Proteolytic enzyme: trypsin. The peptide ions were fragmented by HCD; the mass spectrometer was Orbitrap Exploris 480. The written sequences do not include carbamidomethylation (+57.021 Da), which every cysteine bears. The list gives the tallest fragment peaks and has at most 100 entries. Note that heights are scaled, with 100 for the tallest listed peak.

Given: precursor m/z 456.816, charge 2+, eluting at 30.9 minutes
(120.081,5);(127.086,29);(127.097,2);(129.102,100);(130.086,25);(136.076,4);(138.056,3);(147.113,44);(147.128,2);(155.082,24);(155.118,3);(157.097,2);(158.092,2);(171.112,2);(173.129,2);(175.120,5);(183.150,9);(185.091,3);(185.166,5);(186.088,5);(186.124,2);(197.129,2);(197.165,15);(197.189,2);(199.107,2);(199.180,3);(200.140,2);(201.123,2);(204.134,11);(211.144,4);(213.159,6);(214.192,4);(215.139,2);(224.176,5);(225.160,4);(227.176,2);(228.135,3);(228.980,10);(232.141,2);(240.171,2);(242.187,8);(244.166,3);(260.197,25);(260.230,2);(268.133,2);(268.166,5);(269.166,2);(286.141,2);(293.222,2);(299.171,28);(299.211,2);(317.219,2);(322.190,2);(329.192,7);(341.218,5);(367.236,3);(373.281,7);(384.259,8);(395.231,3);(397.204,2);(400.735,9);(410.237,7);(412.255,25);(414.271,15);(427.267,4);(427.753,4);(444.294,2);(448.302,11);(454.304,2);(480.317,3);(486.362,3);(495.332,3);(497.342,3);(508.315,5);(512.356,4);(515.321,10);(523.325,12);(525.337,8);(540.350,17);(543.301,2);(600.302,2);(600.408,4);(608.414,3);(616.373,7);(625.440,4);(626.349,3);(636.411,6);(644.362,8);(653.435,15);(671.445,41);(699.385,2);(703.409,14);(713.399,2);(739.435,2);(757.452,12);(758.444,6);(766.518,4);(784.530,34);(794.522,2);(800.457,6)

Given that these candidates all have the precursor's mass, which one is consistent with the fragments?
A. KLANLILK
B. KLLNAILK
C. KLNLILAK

Choice A, KLANLILK. b and y ions matched to peaks: 12 for A, 9 for B and 5 for C.

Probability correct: 99%
Assignments: 147.113 = y1, 260.197 = y2, 373.281 = y3, 486.362 = y4, 600.408 = y5, 671.445 = y6, 784.530 = y7, 242.187 = b2, 427.267 = b4, 540.350 = b5, 653.435 = b6, 766.518 = b7, 129.102 = y1-H2O, 130.086 = y1-NH3, 384.259 = y7-NH3^2, 224.176 = b2-H2O, 225.160 = b2-NH3, 410.237 = b4-NH3, 523.325 = b5-NH3, 636.411 = b6-NH3, 214.192 = a2, 512.356 = a5, 625.440 = a6, 448.302 = prec-NH3^2, 299.171 = int(LAN), 341.218 = int(NLI), 412.255 = int(LANL), 454.304 = int(NLIL)
Further peaks fit a co-eluting peptide: GPLETPIGK (2+), giving 155.082 = b2, 204.134 = y2, 268.166 = b3, 317.219 = y3, 414.271 = y4, 515.321 = y5, 644.362 = y6